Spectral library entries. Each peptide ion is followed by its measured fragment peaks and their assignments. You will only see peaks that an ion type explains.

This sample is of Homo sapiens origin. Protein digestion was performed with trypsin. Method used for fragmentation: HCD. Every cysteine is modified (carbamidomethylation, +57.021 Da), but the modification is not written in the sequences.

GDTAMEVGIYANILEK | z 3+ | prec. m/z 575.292
129.103 : 90 (y1-H2O+);
130.086 : 46 (y1-NH3+);
136.076 : 705 (imm(Y));
147.113 : 107 (y1+);
173.056 : 56 (b2+);
186.088 : 55 (int. AN);
201.125 : 56 (int. EV-CO);
207.114 : 100 (int. YA-CO);
228.135 : 33 (int. NI);
229.118 : 31 (int. EV);
233.097 : 33 (int. ME-CO);
235.108 : 87 (int. YA);
256.093 : 134 (b3-H2O+);
258.145 : 108 (y2-H2O+);
261.090 : 178 (int. ME);
274.104 : 101 (b3+);
276.157 : 125 (y2+);
286.141 : 38 (int. EVG);
299.172 : 52 (int. ANI);
304.134 : 30 (int. TAM);
327.130 : 50 (b4-H2O+);
332.128 : 52 (int. AME);
345.140 : 30 (b4+);
349.151 : 120 (int. YAN);
360.159 : 35 (int. MEV);
389.241 : 223 (y3+);
399.227 : 47 (int. EVGI);
412.257 : 40 (int. ANIL);
425.739 : 130 (y7++);
433.178 : 36 (int. TAME);
462.238 : 36 (int. IYAN);
502.326 : 157 (y4+);
587.216 : 94 (b6-H2O+);
616.368 : 342 (y5+);
687.407 : 729 (y6+);
743.304 : 304 (b8-H2O+);
761.320 : 88 (b8+);
850.467 : 1000 (y7+);
856.389 : 42 (b9-H2O+);
963.555 : 93 (y8+);
1020.576 : 263 (y9+);
1119.648 : 49 (y10+)
Assignment confidence: confident